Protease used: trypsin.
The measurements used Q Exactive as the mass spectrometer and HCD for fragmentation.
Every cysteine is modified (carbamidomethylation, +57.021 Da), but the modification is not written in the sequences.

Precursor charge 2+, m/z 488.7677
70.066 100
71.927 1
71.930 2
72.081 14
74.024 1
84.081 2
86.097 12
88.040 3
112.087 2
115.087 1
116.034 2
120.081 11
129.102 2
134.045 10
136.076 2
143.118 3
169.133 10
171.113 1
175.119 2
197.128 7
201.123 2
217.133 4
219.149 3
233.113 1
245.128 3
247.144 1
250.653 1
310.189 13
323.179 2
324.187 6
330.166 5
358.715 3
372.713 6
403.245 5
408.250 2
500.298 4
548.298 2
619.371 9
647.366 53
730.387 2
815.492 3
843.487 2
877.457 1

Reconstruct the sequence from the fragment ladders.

Precursor (2+) at m/z 488.7677: neutral mass 975.521 Da.

y series | from C-terminus | start H2O + H+ (19.018):
y1 134.045: +115.027 = D
y2 233.113: +99.068 = V
y3 330.166: +97.053 = P
y? 730.387: +400.221 = an unassigned stretch
y? 877.457: +147.070 = F
Intact peptide (MH+) less the final y ion: 99.07 = V

Start at 1.007 (a proton) and follow the b series from the N-terminus:
b2 247.144: +246.137 = a gap that could be F + V
b3 403.245: +156.101 = R
b4 500.298: +97.053 = P
b5 647.366: +147.068 = F
b7 843.487: +196.121 = a gap that could be P + V
Whole peptide (MH+, less water) minus the last b ion: 115.03 = D

The sequence assigned to this spectrum is VFRPFPVD, and its computed mass is 975.518 Da.

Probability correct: 0.99
Fragment ions: [(70.066, "immonium P"), (72.081, "immonium V"), (88.040, "immonium D"), (112.087, "immonium R-NH3"), (116.034, "y1-H2O"), (120.081, "immonium F"), (134.045, "y1"), (169.133, "int(PV-CO)"), (197.128, "int(PV)"), (217.133, "int(PF-CO)"), (219.149, "a2"), (233.113, "y2"), (245.128, "int(PF)"), (247.144, "b2"), (250.653, "b4++"), (324.187, "b5++"), (330.166, "y3"), (372.713, "b6++"), (403.245, "b3"), (500.298, "b4"), (548.298, "int(FRPF)"), (619.371, "a5"), (647.366, "b5"), (730.387, "y6"), (815.492, "a7"), (843.487, "b7"), (877.457, "y7")]